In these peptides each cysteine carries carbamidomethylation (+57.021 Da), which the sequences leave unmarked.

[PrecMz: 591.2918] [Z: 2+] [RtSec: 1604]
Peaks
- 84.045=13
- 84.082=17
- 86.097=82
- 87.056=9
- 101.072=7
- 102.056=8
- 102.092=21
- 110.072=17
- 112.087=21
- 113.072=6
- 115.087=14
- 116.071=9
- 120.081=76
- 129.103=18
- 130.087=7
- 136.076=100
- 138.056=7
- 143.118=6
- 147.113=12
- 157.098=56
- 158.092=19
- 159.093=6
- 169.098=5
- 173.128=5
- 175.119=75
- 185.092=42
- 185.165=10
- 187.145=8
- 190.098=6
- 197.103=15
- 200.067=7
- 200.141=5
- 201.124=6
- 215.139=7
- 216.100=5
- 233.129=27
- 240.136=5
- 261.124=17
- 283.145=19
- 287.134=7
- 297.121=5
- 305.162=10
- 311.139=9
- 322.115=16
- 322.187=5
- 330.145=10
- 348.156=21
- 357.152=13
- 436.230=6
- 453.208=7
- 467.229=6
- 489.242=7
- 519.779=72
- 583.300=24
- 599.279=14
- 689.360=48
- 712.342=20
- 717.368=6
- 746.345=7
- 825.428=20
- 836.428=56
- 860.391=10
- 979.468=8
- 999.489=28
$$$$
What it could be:
#1 [Formyl]-DGRLEFNFR | 80%
#2 other | 20%
Ion assignments: 84.045 -> Imm-E-H2O | 86.097 -> Imm-L/I | 87.056 -> Imm-N | 102.056 -> Imm-E | 112.087 -> Imm-R-NH3 | 120.081 -> Imm-F | 158.092 -> y1-NH3 | 175.119 -> y1 | 305.162 -> y2-NH3 | 322.187 -> y2 | 357.152 -> b3 | 436.230 -> y3 | 453.208 -> b4-NH3 | 519.779 -> y8++ | 583.300 -> y4 | 599.279 -> b5 | 712.342 -> y5 | 746.345 -> b6 | 825.428 -> y6 | 860.391 -> b7

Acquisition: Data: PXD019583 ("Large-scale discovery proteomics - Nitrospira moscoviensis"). The sample analysed here came from Nitrospira moscoviensis. Sample conditions: strain: M-1; genome: NZ_CP011801.1; material: cells; medium: NOB mineral salts medium with nitrite; setting: membrane bioreactor, steady state; extract: membrane protein fraction (DDM solubilised). Protease for the digest: trypsin. Instrument = Q Exactive.